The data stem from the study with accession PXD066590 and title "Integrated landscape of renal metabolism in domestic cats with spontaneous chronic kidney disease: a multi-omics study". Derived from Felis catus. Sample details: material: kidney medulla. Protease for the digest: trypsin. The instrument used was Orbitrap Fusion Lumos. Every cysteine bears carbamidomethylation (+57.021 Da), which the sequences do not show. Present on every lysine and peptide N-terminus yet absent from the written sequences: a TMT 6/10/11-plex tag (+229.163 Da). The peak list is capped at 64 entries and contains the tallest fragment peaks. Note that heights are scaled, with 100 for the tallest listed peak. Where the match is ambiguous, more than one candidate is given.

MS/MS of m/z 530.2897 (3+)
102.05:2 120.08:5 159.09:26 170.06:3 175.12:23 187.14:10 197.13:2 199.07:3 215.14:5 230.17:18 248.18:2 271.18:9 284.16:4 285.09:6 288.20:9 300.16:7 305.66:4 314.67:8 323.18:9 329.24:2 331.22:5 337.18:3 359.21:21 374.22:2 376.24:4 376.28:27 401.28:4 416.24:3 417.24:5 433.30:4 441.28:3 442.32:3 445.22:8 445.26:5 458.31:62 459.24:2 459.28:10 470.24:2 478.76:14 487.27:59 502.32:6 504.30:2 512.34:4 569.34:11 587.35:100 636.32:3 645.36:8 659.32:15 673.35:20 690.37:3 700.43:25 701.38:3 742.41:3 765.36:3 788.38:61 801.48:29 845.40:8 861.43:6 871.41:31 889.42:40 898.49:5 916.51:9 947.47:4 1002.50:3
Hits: {"EQWDTIEGLIR": 0.99}
Modifications: only the fixed ones | Chemical formula: C68[13C]4H114N17[15N]O22 | Theoretical neutral mass: 1587.8460 Da | Mass error: +0.8 ppm | Intensity explained: 78% | Cleavages seen: 10 of 10 | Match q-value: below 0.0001 | From protein: 2,4-dienoyl-CoA reductase 1 (NADK, A0ABI7YMC4) | Position in protein: 517-527 | Stretches of unproven order: none
Fragment ions: 175.12 -> y(1); 288.20 -> y(2); 401.28 -> y(3); 458.31 -> y(4); 587.35 -> y(5); 700.43 -> y(6); 801.48 -> y(7); 916.51 -> y(8); 359.21 -> b(1); 487.27 -> b(2); 673.35 -> b(3); 788.38 -> b(4); 889.42 -> b(5); 1002.50 -> b(6); 271.18 -> y(2)-NH3; 441.28 -> y(4)-NH3; 569.34 -> y(5)-H2O; 898.49 -> y(8)-H2O; 470.24 -> b(2)-NH3; 871.41 -> b(5)-H2O; 331.22 -> a(1); 459.28 -> a(2); 645.36 -> a(3); 861.43 -> a(5); 187.14 -> int. TI-CO; 197.13 -> int. TI-H2O; 215.14 -> int. TI; 300.16 -> int. IEG; 102.05 -> imm(E); 159.09 -> imm(W); 230.17 -> cleaved tag